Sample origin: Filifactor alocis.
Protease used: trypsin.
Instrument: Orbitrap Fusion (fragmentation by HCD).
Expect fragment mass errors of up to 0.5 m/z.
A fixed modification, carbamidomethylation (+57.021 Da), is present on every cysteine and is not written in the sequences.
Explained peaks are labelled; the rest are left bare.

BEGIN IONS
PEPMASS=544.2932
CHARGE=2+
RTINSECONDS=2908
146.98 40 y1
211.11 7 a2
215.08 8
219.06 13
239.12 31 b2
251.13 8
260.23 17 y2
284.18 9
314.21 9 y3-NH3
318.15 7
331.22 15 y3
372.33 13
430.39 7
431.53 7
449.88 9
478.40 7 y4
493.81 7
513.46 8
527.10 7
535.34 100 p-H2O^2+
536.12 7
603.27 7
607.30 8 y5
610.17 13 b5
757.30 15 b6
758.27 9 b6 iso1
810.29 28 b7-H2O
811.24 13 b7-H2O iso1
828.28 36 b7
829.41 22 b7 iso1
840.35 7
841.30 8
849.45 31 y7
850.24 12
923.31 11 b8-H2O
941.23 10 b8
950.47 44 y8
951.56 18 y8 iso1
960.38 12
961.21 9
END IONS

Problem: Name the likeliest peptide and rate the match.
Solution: HTLEEFAIK
Probability correct: 0.99

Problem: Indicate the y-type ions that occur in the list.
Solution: y1, y2, y3, y4, y5, y7 and y8.

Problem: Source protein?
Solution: Phenylalanine--tRNA ligase alpha subunit (pheS, D6GSI9), residues 227 to 235.

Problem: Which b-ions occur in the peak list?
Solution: b2, b5, b6, b7 and b8.